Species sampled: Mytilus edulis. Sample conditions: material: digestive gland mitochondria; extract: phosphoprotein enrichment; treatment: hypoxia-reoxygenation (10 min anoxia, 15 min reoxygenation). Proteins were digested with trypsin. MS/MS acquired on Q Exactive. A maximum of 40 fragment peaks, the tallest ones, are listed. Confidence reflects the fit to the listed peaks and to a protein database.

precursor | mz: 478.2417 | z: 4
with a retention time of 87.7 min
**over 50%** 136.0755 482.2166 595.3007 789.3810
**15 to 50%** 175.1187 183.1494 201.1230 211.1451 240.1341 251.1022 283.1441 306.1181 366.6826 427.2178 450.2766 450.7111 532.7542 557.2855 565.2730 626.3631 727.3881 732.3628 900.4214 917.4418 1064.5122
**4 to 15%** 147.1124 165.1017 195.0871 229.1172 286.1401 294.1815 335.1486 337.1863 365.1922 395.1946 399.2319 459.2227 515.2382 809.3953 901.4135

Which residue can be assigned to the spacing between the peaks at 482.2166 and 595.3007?
The step is 113.0841; leucine or isoleucine (L/I) has residue mass 113.0841 and matches it.

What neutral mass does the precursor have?
1908.938 Da, obtained as 4 × (m/z − 1.00728).

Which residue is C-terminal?
Arginine (R).

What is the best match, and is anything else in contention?
QKPLTDYFQGHIFC(cam)R 0.99

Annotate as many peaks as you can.
175.1187 y1
335.1486 y2
482.2166 y3
595.3007 y4
732.3628 y5
366.6826 y5^2
789.3810 y6
395.1946 y6^2
917.4418 y7
459.2227 y7^2
1064.5122 y8
532.7542 y8^2
450.7111 y7-17^2
240.1341 b2-17
337.1863 b3-17
183.1494 int PL-28
195.0871 int GH
211.1451 int PL
427.2178 int PLTD
136.0755 imm Y

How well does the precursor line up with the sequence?
Calculated m/z: 478.2399; error: +3.8 ppm.

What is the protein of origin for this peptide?
Elongation factor Tu, mitochondrial (MEDL_8704, A0A8S3QDV1), residues 381 to 395.

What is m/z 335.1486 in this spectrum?
m/z 335.1486 = y2; the last 2 residues (CR), charge 1+.

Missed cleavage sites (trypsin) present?
None present.